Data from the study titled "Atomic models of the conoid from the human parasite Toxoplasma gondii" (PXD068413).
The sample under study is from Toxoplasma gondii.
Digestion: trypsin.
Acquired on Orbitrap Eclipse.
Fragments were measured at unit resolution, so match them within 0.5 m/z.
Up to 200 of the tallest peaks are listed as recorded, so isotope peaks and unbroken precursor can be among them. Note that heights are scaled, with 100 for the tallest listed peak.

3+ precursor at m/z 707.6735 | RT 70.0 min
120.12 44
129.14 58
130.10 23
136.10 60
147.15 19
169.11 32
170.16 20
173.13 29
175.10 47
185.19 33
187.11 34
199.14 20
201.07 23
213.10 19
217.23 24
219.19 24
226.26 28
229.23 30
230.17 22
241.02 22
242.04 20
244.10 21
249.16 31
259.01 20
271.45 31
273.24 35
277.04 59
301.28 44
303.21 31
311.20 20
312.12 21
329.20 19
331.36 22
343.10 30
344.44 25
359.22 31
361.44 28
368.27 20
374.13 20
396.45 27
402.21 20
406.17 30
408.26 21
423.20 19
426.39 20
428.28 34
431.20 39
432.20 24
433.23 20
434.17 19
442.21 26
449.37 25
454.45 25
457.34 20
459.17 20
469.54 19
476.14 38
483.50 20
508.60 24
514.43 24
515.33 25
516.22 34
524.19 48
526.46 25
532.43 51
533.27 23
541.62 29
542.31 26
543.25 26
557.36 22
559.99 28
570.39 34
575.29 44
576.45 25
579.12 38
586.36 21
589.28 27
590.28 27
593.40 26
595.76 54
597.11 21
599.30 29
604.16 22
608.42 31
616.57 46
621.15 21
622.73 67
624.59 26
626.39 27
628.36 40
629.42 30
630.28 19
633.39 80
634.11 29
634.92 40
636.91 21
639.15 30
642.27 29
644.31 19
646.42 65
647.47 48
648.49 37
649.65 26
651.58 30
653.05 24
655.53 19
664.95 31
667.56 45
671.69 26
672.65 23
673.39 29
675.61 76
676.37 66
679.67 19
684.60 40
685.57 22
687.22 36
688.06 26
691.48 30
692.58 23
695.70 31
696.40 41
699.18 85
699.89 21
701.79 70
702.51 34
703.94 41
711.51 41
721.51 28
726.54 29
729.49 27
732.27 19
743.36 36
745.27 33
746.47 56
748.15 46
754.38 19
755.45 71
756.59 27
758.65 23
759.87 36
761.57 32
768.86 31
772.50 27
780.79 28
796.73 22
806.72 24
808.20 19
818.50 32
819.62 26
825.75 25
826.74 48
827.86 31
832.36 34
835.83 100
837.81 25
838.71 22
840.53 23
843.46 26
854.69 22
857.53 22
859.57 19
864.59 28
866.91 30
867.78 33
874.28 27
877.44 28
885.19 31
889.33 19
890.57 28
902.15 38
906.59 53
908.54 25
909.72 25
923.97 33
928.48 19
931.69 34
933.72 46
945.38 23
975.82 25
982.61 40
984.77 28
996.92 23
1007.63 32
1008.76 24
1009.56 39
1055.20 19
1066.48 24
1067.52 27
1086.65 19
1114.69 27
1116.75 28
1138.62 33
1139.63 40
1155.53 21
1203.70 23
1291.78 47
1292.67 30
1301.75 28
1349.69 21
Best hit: GVSDINWPSSATC[Carbamidomethyl]LTTQQR (0.99)
PTMs: carbamidomethylation on C13 | Molecular formula: C88H141N27O32S | Monoisotopic mass: 2119.9957 Da | Mass error: +1.4 ppm | Matched intensity: 15% | Backbone bonds with an ion: 13 of 18 | From protein: Transmembrane protein (TGME49_258860, A0A125YTH2) | Precursor neutral mass: 2119.999 Da
Peaks accounted for: 129.14 is a2+, 175.10 is y1+, 244.10 is b3+, 303.21 is y2+, 359.22 is b4+, 431.20 is y3+, 532.43 is y4+, 533.27 is y4+ M+1, 586.36 is b6+, 608.42 is b12++, 633.39 is y5+, 675.61 is y12++, 701.79 is prec-H2O+++, 745.27 is b14++, 746.47 is y6+, 754.38 is b7-H2O+, 768.86 is y13++, 772.50 is b7+, 825.75 is y14++, 906.59 is y7+, 1007.63 is y8+, 1008.76 is y8+ M+1, 1114.69 is b11+, 1349.69 is y12+